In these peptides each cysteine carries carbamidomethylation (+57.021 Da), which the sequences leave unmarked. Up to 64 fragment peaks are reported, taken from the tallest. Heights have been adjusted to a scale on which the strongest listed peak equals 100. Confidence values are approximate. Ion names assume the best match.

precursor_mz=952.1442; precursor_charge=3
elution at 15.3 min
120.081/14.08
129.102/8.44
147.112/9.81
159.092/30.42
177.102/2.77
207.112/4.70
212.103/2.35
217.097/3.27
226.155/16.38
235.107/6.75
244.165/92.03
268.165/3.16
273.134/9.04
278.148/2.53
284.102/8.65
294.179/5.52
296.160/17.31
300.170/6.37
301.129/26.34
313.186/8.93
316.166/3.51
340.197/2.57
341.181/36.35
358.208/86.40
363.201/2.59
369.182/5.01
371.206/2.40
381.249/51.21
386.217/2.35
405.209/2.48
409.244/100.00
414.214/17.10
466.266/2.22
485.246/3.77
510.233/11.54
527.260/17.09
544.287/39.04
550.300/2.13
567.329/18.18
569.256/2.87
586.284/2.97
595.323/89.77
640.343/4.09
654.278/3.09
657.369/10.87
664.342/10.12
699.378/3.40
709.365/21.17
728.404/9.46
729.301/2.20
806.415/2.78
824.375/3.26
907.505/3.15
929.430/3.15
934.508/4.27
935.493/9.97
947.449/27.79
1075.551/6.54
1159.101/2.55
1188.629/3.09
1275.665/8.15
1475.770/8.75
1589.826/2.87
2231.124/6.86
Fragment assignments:
y1 147.112
y2 294.179
y4 586.284
y7 947.449
y8 1075.551
y9 1188.629
y10 1275.665
y12 1475.770
y20++ 1159.101
b2 235.107
y1-H2O 129.102
y3-H2O 405.209
y4-NH3 569.256
y7-H2O 929.430
b2-H2O 217.097
b3-H2O 316.166
a2 207.112
imm F 120.081
Proposed sequence: FSVGFSPASEEQLSISLKPYTYEFK
Match confidence: 0.90
Mods: none; Monoisotopic mass: 2853.4113 Da; Precursor error: -0.2 ppm; Explained intensity: 13%; Backbone bonds with an ion: 10 of 24; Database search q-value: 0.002; Precursor neutral mass: 2853.411 Da; Residues the ladder does not order: F1-S2, V3-F5, S6-L13, S14-I15, P19-T21, Y22-E23

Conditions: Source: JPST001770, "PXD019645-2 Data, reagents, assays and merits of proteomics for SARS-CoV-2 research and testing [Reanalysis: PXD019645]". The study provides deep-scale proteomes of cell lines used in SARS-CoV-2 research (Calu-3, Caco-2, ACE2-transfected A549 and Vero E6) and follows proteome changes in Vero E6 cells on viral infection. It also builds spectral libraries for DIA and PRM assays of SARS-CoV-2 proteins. The sample was digested using trypsin. The peptides were measured on Orbitrap Fusion Lumos.